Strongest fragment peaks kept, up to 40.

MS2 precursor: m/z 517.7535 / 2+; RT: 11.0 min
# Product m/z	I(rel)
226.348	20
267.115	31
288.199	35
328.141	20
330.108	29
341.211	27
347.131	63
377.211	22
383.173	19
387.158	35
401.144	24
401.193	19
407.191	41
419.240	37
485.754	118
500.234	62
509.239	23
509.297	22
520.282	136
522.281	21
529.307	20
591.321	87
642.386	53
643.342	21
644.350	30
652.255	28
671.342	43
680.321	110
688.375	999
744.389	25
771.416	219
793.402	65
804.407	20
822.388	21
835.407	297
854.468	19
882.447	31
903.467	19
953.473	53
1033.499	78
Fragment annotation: y2 (288.199), b3-NH3 (330.108), b3 (347.131), y3 (419.240), precursor-CH4SO++ (485.754), precursor-NH3++ (509.239), y4 (520.282), y5 (591.321), y6-NH3 (671.342), y6 (688.375), y7 (835.407)
ID: AQM(+15.99)PATMIR (99%)
Modified residues: oxidation on M3
Molecular formula: C42H75N13O13S2
Theoretical neutral mass: 1033.5049 Da
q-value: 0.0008
Observed mass: 1033.492 Da

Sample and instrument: The proteins were cleaved with trypsin.